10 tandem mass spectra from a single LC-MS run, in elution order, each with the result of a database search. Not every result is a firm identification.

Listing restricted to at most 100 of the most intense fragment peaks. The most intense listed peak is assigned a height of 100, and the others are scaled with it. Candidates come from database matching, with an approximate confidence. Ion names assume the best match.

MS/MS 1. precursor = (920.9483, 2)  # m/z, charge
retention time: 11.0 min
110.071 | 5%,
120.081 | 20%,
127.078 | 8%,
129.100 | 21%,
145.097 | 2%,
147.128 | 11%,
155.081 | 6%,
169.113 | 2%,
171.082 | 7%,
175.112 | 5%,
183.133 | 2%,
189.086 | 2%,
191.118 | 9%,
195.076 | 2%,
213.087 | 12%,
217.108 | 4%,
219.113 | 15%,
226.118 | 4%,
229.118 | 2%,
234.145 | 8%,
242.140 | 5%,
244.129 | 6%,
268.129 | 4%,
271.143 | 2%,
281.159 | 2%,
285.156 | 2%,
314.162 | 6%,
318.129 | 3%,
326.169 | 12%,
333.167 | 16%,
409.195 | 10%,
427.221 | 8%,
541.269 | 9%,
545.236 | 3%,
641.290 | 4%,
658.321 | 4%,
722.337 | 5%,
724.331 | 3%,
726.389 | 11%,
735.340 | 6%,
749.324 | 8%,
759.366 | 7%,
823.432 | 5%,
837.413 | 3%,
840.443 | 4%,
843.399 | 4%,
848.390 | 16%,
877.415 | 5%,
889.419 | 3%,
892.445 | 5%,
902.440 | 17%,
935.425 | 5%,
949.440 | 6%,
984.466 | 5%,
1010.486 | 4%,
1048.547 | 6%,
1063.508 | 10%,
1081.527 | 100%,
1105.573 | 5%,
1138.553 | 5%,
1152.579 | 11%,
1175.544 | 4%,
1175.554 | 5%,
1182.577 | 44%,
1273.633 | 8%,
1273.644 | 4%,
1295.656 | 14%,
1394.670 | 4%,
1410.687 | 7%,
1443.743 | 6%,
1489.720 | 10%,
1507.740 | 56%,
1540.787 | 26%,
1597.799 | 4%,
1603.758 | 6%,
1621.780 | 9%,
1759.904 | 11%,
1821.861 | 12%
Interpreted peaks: 234.145: y2 | 726.389: y6 | 984.466: y8 | 1081.527: y9 | 541.269: y9 2+ | 1182.577: y10 | 1295.656: y11 | 1410.687: y12 | 1507.740: y13 | 1621.780: y14 | 219.113: b2 | 545.236: b5 | 658.321: b6 | 759.366: b7 | 1063.508: y9-H2O | 1489.720: y13-H2O | 1603.758: y14-H2O | 641.290: b6-NH3 | 191.118: a2 | 213.087: internal PD | 229.118: internal DL | 326.169: internal PDL | 427.221: internal PDLT | 749.324: internal PEEHQQ | 110.071: immonium H | 120.081: immonium F
First choice: FANPDLTPEEHQQVSK as its M+1 isotope (99%)
Cleavages seen: 9 of 15
Order not fixed by the main ion series: F1-A2, H11-V14, S15-K16

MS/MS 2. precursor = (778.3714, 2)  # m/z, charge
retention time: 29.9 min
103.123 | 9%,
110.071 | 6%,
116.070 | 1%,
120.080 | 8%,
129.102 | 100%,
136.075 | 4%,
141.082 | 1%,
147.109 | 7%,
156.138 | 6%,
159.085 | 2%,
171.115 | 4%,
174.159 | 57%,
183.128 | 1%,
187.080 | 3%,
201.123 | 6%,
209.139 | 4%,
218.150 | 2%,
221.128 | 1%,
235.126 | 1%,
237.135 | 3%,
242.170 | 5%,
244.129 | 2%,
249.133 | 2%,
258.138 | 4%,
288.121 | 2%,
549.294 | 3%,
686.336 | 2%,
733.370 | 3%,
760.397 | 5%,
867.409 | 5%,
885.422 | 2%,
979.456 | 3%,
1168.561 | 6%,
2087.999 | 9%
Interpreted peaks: 218.150: y2 | 867.409: y7 | 201.123: b2 | 979.456: b9 | 129.102: y1-H2O | 136.075: immonium Y
First choice: SLGETAQEYVEEAK as its M+2 isotope (70%)

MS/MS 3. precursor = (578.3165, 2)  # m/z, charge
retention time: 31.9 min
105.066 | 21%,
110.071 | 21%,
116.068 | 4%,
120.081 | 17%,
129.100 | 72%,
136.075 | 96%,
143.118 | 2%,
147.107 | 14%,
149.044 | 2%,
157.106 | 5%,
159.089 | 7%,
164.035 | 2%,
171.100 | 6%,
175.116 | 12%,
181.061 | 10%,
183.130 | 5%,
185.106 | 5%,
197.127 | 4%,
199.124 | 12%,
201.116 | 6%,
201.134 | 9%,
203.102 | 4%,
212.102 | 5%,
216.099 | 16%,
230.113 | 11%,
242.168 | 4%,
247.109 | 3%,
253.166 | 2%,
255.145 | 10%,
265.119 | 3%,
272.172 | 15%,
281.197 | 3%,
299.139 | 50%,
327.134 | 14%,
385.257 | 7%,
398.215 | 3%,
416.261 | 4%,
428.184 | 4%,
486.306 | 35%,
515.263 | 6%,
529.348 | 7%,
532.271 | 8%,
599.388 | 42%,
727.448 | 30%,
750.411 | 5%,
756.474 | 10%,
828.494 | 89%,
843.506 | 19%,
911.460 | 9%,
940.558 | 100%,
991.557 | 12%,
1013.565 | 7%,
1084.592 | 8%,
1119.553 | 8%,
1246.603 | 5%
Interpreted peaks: 272.172: y2 | 385.257: y3 | 486.306: y4 | 599.388: y5 | 727.448: y6 | 828.494: y7 | 991.557: y8 | 327.134: b2 | 428.184: b3 | 255.145: y2-NH3 | 299.139: a2 | 212.102: internal TQ-H2O | 230.113: internal TQ | 247.109: internal YT-H2O | 265.119: internal YT | 136.075: immonium Y
First choice: YYTQITLPR as its M+1 isotope (99%)
Cleavages seen: 7 of 8
Order not fixed by the main ion series: P8-R9

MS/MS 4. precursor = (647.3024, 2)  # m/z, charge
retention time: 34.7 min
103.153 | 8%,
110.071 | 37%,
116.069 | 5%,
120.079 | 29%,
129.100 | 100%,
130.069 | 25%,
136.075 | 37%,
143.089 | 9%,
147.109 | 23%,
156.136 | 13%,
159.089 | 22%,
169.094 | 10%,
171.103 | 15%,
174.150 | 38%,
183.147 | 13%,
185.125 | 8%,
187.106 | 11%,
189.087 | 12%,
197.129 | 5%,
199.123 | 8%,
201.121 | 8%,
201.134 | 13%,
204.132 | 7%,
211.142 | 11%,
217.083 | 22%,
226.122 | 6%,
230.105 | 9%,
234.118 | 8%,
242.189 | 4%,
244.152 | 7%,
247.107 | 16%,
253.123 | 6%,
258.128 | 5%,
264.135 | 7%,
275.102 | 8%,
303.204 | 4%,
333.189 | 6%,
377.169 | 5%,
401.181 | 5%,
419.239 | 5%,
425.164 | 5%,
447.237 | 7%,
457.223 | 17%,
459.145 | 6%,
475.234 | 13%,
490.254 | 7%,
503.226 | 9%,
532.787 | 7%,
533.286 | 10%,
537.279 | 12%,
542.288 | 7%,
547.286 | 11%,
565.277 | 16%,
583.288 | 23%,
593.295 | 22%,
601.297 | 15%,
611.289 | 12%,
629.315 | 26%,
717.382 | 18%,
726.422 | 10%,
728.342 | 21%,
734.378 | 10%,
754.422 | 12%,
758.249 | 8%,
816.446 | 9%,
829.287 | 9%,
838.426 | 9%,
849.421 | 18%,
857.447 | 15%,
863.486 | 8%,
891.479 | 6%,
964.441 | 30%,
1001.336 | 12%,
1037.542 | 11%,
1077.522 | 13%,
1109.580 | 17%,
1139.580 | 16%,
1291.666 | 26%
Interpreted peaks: 419.239: y3 | 734.378: y6 | 849.421: y7 | 964.441: y8 | 1077.522: y9 | 217.083: b2 | 189.087: a2
First choice: SEIDDTVDIMR (80%)

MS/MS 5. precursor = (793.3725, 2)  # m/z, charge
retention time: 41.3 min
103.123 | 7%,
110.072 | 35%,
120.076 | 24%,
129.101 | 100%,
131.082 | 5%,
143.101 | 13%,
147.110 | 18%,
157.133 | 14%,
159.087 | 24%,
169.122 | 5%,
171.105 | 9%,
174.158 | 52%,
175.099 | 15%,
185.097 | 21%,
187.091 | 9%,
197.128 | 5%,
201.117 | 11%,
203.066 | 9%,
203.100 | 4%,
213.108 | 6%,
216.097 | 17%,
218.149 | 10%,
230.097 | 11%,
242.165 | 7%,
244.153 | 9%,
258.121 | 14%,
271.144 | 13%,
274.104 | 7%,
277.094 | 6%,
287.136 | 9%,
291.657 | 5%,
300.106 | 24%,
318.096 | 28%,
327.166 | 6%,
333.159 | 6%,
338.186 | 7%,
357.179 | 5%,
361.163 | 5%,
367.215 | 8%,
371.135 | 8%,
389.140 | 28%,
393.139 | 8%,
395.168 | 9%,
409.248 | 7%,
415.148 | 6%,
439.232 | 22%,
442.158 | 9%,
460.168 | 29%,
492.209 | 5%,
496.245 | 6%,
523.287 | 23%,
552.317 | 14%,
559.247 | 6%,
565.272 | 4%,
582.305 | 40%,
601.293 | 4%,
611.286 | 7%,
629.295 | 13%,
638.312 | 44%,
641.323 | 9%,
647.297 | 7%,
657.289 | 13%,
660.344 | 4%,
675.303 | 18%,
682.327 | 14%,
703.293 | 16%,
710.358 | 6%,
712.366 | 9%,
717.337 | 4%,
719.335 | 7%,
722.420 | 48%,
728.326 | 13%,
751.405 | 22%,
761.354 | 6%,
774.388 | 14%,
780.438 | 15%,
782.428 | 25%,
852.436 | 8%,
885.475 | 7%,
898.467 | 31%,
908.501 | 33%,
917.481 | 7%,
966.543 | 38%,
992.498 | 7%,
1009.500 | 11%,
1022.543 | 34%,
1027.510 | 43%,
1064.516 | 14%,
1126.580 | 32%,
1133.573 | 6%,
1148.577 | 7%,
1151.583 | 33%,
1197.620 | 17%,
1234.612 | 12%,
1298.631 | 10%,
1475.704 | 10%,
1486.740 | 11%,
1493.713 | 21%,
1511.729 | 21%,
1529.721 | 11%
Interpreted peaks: 147.110: y1 | 409.248: y3 | 523.287: y4 | 638.312: y5 | 751.405: y6 | 898.467: y7 | 1027.510: y8 | 1126.580: y9 | 1197.620: y10 | 203.066: b2 | 318.096: b3 | 460.168: b5 | 559.247: b6 | 129.101: y1-H2O | 1009.500: y8-H2O | 442.158: b5-H2O | 274.104: internal SDA | 357.179: internal DAAV | 393.139: internal N[+0.9840]NY | 492.209: internal N[+0.9840]NYV
First choice: DSDAAVEFIN[+0.9840]NYVK (95%)
Cleavages seen: 11 of 13
Order not fixed by the main ion series: D1-S2, Y12-V13

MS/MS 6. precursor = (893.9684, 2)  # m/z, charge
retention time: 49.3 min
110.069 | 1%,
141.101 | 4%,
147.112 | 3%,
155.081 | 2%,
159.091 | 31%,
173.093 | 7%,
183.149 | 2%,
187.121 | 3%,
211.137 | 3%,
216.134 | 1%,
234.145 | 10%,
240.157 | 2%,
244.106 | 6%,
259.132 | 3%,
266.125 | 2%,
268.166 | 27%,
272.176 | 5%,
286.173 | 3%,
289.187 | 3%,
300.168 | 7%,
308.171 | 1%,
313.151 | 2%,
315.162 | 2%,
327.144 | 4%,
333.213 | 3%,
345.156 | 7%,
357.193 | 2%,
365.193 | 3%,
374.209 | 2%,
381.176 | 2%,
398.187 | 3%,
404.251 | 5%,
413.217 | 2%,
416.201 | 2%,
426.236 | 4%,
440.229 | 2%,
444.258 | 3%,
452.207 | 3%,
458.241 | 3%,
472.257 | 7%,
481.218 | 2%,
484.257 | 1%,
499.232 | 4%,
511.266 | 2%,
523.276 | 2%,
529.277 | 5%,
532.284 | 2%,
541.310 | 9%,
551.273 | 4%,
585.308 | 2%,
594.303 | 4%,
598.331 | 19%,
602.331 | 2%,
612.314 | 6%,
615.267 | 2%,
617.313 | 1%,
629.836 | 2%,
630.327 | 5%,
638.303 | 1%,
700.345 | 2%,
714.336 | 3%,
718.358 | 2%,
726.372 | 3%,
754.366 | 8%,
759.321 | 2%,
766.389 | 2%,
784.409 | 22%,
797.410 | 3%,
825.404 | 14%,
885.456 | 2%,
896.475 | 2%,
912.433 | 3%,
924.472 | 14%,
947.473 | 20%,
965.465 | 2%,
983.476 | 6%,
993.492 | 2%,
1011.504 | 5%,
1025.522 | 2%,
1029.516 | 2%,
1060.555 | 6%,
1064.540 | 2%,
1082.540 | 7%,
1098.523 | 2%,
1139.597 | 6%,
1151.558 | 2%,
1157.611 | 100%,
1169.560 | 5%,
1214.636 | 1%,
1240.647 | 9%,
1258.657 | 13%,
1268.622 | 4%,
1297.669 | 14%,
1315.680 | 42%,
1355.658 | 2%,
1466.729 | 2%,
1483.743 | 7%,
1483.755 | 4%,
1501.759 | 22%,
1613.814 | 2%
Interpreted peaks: 147.112: y1 | 234.145: y2 | 333.213: y3 | 404.251: y4 | 541.310: y5 | 598.331: y6 | 784.409: y7 | 947.473: y8 | 1060.555: y9 | 1157.611: y10 | 1258.657: y11 | 629.836: y11 2+ | 1315.680: y12 | 1501.759: y13 | 173.093: b2 | 286.173: b3 | 472.257: b4 | 529.277: b5 | 630.327: b6 | 216.134: y2-H2O | 1139.597: y10-H2O | 1240.647: y11-H2O | 1297.669: y12-H2O | 1483.743: y13-H2O | 155.081: b2-H2O | 268.166: b3-H2O | 511.266: b5-H2O | 612.314: b6-H2O | 444.258: a4 | 602.331: a6 | 885.456: parent-NH3 2+ | 244.106: internal WG | 266.125: internal GHA | 308.171: internal HAV | 327.144: internal WGT-H2O | 345.156: internal WGT | 357.193: internal IWG | 365.193: internal GHAV | 374.209: internal PLY | 452.207: internal WGHA | 458.241: internal TIWG | 617.313: internal PLYWG | 754.366: internal PLYWGH | 110.069: immonium H | 159.091: immonium W
First choice: ATIWGTPLYWGHAVSK (99%)
Cleavages seen: 14 of 15
Peptide ends: one end was not made by the enzyme
Order not fixed by the main ion series: A1-T2

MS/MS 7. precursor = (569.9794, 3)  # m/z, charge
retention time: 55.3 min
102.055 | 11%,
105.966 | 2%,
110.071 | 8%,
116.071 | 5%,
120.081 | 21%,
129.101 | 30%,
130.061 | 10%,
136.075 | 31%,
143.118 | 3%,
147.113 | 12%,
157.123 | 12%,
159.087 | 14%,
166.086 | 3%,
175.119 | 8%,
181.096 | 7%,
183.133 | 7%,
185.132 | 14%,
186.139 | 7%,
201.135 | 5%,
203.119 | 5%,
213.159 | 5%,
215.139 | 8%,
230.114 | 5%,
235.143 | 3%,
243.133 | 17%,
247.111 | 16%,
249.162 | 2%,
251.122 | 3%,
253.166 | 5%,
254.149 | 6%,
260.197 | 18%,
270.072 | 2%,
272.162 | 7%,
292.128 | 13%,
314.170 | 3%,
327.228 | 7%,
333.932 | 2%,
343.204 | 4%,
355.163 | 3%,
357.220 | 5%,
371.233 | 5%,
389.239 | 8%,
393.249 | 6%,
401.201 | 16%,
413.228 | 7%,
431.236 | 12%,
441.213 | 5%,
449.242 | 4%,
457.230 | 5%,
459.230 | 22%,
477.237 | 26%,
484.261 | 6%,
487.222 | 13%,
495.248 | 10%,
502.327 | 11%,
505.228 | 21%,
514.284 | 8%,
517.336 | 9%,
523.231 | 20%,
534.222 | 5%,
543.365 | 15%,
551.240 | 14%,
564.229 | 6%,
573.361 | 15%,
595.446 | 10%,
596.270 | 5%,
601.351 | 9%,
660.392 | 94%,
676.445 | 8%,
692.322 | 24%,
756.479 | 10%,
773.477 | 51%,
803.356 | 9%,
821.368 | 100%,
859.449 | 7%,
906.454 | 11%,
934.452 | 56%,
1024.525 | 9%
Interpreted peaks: 147.113: y1 | 260.197: y2 | 389.239: y3 | 502.327: y4 | 573.361: y5 | 660.392: y6 | 773.477: y7 | 692.322: b6 | 821.368: b7 | 934.452: b8 | 129.101: y1-H2O | 371.233: y3-H2O | 803.356: b7-H2O | 906.454: a8 | 215.139: internal EI-CO | 243.133: internal EI | 254.149: internal ISA-H2O | 272.162: internal ISA | 314.170: internal ALE | 401.201: internal SALE | 564.229: internal PTSYD | 102.055: immonium E | 136.075: immonium Y
First choice: KPTSYDEIISALELK as its M+1 isotope (99%)
Cleavages seen: 9 of 14
Order not fixed by the main ion series: K1-D6

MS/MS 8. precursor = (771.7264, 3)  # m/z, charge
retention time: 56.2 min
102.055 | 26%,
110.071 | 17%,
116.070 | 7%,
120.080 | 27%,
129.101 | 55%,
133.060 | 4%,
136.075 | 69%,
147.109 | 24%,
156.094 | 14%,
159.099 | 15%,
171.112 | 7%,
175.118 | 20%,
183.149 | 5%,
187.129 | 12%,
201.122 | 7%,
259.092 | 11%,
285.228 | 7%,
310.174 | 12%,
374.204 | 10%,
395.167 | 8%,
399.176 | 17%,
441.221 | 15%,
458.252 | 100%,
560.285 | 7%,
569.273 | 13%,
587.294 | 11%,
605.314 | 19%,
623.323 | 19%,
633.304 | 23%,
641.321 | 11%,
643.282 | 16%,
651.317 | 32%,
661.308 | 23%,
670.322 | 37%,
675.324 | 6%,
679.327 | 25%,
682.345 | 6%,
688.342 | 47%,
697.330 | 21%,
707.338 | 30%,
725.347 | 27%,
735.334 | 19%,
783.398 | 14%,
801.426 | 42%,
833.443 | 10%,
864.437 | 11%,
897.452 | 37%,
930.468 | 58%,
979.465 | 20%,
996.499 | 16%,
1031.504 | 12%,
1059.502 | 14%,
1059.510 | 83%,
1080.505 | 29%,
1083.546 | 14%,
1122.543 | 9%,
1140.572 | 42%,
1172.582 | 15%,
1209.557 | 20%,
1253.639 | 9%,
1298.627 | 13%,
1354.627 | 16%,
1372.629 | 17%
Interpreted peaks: 310.174: y2 | 441.221: y3 | 569.273: y4 | 670.322: y5 | 783.398: y6 | 897.452: y7 | 996.499: y8 | 1083.546: y9 | 1140.572: y10 | 1253.639: y11 | 688.342: b6 | 801.426: b7 | 930.468: b8 | 1059.510: b9 | 1172.582: b10 | 129.101: y1-H2O | 1122.543: y10-H2O | 1298.627: b12-H2O | 102.055: immonium E | 136.075: immonium Y
First choice: DGRPVYIEELGSVNLTQMYK as its M+1 isotope (99%)
Cleavages seen: 13 of 19
Order not fixed by the main ion series: D1-Y6, Y19-K20

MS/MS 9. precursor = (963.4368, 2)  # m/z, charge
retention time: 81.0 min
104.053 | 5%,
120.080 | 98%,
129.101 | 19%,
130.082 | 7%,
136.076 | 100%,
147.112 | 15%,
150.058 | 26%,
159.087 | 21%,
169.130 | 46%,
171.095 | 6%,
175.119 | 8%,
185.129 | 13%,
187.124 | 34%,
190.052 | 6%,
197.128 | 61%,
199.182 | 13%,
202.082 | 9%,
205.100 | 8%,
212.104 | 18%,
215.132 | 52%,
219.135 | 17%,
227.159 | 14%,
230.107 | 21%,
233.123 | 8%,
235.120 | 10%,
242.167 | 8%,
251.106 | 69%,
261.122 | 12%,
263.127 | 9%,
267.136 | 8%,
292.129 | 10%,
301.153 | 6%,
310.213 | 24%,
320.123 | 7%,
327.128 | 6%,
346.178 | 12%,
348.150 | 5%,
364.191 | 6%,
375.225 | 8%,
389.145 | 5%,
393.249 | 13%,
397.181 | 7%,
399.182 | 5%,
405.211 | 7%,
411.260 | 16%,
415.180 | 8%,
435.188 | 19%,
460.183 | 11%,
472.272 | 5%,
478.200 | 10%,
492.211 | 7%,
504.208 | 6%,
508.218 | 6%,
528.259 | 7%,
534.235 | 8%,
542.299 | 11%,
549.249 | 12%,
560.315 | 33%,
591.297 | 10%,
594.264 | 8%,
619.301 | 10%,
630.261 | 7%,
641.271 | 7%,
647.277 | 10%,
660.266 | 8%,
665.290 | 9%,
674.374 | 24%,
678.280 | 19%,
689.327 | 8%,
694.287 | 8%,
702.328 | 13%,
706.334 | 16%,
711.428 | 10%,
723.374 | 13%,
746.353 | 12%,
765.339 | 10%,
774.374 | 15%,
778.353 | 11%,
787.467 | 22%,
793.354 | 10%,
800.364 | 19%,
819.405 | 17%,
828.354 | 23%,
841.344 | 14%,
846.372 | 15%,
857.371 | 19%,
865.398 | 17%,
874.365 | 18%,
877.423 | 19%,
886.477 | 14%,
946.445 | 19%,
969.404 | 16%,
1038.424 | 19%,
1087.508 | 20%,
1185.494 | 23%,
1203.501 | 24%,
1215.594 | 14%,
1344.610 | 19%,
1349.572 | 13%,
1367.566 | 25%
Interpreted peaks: 150.058: y1 | 251.106: y2 | 364.191: y3 | 560.315: y5 | 723.374: y6 | 205.100: b2 | 320.123: b3 | 478.200: b5 | 678.280: b7 | 841.344: b8 | 969.404: b9 | 1203.501: b11 | 346.178: y3-H2O | 542.299: y5-H2O | 389.145: b4-H2O | 460.183: b5-H2O | 660.266: b7-H2O | 1038.424: b10-H2O | 1185.494: b11-H2O | 292.129: a3 | 310.213: internal PVL | 411.260: internal PVLT | 435.188: internal AAEY | 492.211: internal AEYQ | 104.053: immonium M | 120.080: immonium F | 136.076: immonium Y
First choice: FGDSAAEYQSFYPVLTM (99%)
Cleavages seen: 11 of 16
Peptide ends: one end was not made by the enzyme
Order not fixed by the main ion series: F1-G2, S4-A5, A6-E7, S10-F11, P13-V14

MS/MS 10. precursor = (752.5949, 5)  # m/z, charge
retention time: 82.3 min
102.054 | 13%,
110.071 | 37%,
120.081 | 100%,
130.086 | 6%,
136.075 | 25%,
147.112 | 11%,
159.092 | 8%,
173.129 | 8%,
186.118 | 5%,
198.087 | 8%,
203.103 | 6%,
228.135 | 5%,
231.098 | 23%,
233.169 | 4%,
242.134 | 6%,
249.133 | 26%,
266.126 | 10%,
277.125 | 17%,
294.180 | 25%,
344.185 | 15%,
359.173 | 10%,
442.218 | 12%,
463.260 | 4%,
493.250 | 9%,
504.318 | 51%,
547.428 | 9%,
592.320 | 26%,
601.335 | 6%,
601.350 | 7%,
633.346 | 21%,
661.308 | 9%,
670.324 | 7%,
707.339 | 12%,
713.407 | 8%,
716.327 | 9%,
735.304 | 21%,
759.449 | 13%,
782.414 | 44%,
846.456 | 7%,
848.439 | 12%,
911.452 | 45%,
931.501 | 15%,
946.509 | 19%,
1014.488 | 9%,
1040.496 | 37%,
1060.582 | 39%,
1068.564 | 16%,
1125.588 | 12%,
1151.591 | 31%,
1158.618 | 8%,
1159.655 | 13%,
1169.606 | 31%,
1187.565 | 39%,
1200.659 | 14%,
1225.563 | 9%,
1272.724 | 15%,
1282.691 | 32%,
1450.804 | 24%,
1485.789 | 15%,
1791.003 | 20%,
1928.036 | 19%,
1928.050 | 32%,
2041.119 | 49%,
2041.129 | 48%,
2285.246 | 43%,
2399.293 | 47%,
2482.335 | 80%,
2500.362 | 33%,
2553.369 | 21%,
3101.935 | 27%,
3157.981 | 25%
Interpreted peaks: 147.112: y1 | 294.180: y2 | 504.318: y4 | 782.414: y6 | 911.452: y7 | 1040.496: y8 | 1187.565: y9 | 266.126: b2 | 493.250: b4 | 592.320: b5 | 931.501: b8 | 1068.564: b9 | 1169.606: b10 | 1282.691: b11 | 1450.804: b13 | 1791.003: b16 | 1928.050: b17 | 2041.129: b18 | 713.407: b19 3+ | 2285.246: b20 | 2399.293: b21 | 2500.362: b22 | 130.086: y1-NH3 | 601.335: y5-H2O | 1151.591: b10-H2O | 633.346: b11-NH3 2+ | 1060.582: b19-H2O 2+ | 2482.335: b22-H2O | 2553.369: b23-H2O | 228.135: internal NL | 359.173: internal PFN | 102.054: immonium E | 110.071: immonium H | 120.081: immonium F | 136.075: immonium Y
First choice: HQNLVPLEHTLPALLNHLPFNTAFEEYDPIFK as its M+1 isotope (95%)
Cleavages seen: 22 of 31
Order not fixed by the main ion series: H1-Q2, N3-L4, P6-E8, P12-A13, L14-N16, Y27-D28, P29-I30

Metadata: For digestion, trypsin was used.